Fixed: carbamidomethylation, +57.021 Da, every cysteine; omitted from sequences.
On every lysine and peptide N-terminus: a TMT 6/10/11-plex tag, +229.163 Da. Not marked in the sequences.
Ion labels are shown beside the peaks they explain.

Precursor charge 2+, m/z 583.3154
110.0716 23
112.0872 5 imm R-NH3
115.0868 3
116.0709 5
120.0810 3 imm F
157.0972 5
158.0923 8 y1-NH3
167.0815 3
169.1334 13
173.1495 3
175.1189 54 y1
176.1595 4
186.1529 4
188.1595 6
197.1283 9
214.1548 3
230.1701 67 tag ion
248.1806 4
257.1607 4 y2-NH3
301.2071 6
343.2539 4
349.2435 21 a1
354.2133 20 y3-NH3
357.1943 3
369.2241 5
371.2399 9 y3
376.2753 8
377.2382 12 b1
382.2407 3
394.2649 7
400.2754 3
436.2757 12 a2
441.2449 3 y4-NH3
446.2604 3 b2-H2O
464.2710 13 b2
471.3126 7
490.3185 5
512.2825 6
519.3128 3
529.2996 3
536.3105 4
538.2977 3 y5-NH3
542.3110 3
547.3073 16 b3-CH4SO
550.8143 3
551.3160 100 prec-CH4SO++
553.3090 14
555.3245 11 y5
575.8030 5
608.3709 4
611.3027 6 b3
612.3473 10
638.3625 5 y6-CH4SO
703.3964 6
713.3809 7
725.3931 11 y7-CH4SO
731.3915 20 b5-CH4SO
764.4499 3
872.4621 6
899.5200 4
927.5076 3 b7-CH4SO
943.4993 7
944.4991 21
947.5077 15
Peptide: FSM[+15.9949]PSPVR [probable, 95%]
Modified residues: oxidation on M3; Elemental formula: C49[13C]4H85N12[15N]O14S; Precursor error: -0.1 ppm; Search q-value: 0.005; Protein: Cartilage acidic protein 1 (CRTAC1, Q9NQ79); Species: Homo sapiens; Observed mass: 1164.616 Da; Order not fixed by the main ion series: P4-S5, P6-V7

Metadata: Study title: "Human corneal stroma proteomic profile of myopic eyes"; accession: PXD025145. Sample source (organism): Homo sapiens. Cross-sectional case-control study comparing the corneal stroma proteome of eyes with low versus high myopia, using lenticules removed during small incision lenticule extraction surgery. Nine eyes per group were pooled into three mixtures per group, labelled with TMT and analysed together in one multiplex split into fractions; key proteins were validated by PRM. Experimental condition: run type: fraction series; material: corneal stroma tissue (surgical lenticule); clinical group: myopia; tmt channels: low myopia (3 pools) and high myopia (3 pools); fraction: fraction 11. The digestion used trypsin. Measured on Q Exactive (HCD).